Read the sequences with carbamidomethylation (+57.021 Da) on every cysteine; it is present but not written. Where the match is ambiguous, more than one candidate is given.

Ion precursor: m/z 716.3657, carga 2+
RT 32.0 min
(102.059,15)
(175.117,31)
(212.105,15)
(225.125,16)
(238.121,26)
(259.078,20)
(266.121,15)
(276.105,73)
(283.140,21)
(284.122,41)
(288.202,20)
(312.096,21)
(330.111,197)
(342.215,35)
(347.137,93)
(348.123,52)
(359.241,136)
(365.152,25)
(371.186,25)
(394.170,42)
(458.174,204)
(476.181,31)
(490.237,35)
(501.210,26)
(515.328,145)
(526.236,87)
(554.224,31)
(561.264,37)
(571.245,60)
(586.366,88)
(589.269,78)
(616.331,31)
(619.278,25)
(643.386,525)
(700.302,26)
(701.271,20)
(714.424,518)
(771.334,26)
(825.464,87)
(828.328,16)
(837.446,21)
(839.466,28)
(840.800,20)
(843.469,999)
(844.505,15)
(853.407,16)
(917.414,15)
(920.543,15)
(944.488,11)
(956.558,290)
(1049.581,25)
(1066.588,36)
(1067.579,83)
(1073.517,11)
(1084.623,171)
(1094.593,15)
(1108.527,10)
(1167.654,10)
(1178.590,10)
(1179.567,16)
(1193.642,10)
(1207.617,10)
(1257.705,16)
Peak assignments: y1 +R (175.117), y2 +I (288.202), y3 +A (359.241), y5 +GV (515.328), y6 +A (586.366), y7 +G (643.386), y8 +A (714.424), y9 +E (843.469), y10 +L (956.558), y11 +Q (1084.623), y12++ +M[Oxidation] (616.331), b3 +EAM[Oxidation] (348.123), b4 +Q (476.181), b5 +L (589.269), b9 (917.414), y3-NH3 (342.215), y9-H2O (825.464), y11-H2O (1066.588), y11-NH3 (1067.579), y12-CH4SO (1167.654), b3-CH4SO (284.122), b3-H2O (330.111), b4-H2O (458.174), b5-H2O (571.245), b6-H2O (700.302), b6-NH3 (701.271), b7-H2O (771.334), b9-CH4SO (853.407), internal-AM[Oxidation]Q (347.137)
Suggested sequence: EAM[Oxidation]QLEAGAGVAIR, probability 99%
Calculated monoisotopic mass: 1430.7188 Da
Intensity explained: 84%
Bonds covered: 11 of 13
Order taken from the database: E1-A2, G10-V11

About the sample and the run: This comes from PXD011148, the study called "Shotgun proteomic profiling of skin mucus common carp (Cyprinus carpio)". The sample was taken from Cyprinus carpio. Conditions of this sample: material: skin mucus; treatment: Ichthyophthirius multifiliis exposure by cohabitation; time: 1 day post-exposure; group: exposed 1 day. Enzyme used for proteolysis: trypsin. Acquisition instrument: TripleTOF 5600.